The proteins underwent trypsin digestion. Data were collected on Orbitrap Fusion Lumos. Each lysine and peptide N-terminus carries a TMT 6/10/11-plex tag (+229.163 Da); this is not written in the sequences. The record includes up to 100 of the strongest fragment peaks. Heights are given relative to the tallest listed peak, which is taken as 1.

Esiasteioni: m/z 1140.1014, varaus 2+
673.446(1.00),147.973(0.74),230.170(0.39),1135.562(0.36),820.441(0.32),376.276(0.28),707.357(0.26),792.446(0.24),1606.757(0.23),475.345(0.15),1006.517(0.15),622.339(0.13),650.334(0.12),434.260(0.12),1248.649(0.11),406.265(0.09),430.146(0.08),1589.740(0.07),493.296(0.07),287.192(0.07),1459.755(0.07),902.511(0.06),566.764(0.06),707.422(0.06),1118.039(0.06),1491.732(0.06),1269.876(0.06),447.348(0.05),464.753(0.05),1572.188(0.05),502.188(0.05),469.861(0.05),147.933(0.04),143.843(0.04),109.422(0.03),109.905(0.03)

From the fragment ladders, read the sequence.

Precursor at m/z 1140.1014 and 2+, hence neutral mass 2278.188 Da.

From the C-terminus, the y series, with water plus one proton (19.018) as its origin:
y1 376.276: +357.258 = K(+229.16)
y2 475.345: +99.069 = V
y4 673.446: +198.101 = perhaps P + T (order unknown)
y6 902.511: +229.065 = perhaps D + N (order unknown)
y 1459.755: +557.244 = a gap, not read here
Going from the last y ion to the whole peptide (MH+): 819.44 = a gap, not read here

The b-ion series, read from the N-terminus, with a start of 1.007 (one proton):
b1 287.192: +286.185 = G with the terminal +229.16
b2 434.260: +147.068 = F
b4 650.334: +216.074 = perhaps C + L/I, or D + T, or E + S (order unknown)
b5 707.357: +57.023 = G
b6 820.441: +113.084 = L/I
b7 1006.517: +186.076 = W
b8 1135.562: +129.045 = E
b9 1248.649: +113.087 = L/I
b11 1491.732: +243.083 = perhaps D + Q, or E + N, or G + W (order unknown)
b12 1606.757: +115.025 = D

The complement of y 902.511 lies 129.04 from b 1248.649: E
The complement of y 902.511 lies 114.04 from b 1491.732: N

These steps get as far as GF[216.074 Da]GLWELEND[198.101 Da]VK, leaving the gaps open. Any L could be I.

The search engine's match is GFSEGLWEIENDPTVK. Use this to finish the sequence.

The gap of 216.074 is SE, calculated 216.075.
The gap of 198.101 is PT, calculated 198.100.
The whole peptide comes to 2278.189 Da, against 2278.188 measured.

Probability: 0.99
Peak annotations:
mz,ion
230.170,whole tag
287.192,b1
376.276,y1
406.265,a2
434.260,b2
475.345,y2
493.296,a3
622.339,a4
650.334,b4
673.446,y4
707.357,b5
792.446,a6
820.441,b6
902.511,y6
1006.517,b7
1135.562,b8
1248.649,b9
1459.755,y10
1491.732,b11
1589.740,b12-17
1606.757,b12